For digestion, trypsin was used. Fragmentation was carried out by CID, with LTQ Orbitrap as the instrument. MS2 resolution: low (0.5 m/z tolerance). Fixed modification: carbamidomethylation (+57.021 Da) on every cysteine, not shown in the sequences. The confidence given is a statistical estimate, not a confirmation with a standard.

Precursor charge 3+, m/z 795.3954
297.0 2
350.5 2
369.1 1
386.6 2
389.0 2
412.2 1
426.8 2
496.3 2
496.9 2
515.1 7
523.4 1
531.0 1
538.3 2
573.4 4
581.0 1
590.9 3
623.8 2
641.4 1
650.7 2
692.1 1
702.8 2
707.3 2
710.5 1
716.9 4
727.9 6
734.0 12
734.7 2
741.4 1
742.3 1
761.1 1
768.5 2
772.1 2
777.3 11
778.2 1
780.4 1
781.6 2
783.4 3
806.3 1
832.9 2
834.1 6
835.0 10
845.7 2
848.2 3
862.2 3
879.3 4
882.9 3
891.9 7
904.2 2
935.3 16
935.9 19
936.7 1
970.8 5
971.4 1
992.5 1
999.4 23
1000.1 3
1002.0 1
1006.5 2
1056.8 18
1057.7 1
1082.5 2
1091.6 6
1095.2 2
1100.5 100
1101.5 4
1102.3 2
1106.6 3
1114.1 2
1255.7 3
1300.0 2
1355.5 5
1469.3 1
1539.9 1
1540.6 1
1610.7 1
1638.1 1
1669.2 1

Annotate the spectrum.
y12 (1355.5), y13²⁺ (734.7), y16²⁺ (834.1), y17²⁺ (891.9), y18²⁺ (935.9), y19²⁺ (970.8), y20²⁺ (999.4), y21²⁺ (1056.8), y22²⁺ (1100.5), y22³⁺ (734.0)

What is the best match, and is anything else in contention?
AISDGASDGAALTFDEFIAEAGKK, almost certain

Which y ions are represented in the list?
y12, y13, y16, y17, y18, y19, y20, y21 and y22.

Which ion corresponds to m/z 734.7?
The ion y13²⁺ gives the peak at m/z 734.7; it corresponds to the last 13 residues (LTFDEFIAEAGKK), charge 2+.